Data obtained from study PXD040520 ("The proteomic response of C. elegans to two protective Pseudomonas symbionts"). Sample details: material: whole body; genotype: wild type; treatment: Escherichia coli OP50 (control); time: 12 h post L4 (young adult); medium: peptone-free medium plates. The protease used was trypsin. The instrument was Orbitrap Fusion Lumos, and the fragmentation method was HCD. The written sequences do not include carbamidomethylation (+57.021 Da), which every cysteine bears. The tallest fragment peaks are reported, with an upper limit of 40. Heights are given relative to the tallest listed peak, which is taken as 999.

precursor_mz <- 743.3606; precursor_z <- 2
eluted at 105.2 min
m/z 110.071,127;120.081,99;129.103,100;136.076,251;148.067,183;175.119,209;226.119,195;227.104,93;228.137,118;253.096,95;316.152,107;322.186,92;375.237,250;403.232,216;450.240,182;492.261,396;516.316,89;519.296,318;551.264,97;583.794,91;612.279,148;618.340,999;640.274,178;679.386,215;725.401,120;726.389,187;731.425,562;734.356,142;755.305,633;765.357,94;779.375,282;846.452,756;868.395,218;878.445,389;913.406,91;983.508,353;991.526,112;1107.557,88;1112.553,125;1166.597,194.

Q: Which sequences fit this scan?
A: {"(-17.03)-QVYEHDLPAQFR": 0.99}

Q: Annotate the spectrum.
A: 110.071 immonium H | 120.081 immonium F | 136.076 immonium Y | 175.119 y1 | 253.096 internal HD | 322.186 y2 | 450.240 y3 | 492.261 y8^2+ | 612.279 a5 | 618.340 y5 | 640.274 b5 | 731.425 y6 | 734.356 precursor-H2O^2+ | 755.305 b6 | 846.452 y7 | 868.395 b7 | 983.508 y8 | 1112.553 y9

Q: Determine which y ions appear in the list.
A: y1, y2, y3, y5, y6, y7, y8 and y9.

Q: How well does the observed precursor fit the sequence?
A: theoretical_mz=743.3597; error=+1.2 ppm.

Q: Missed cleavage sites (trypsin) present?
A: Zero.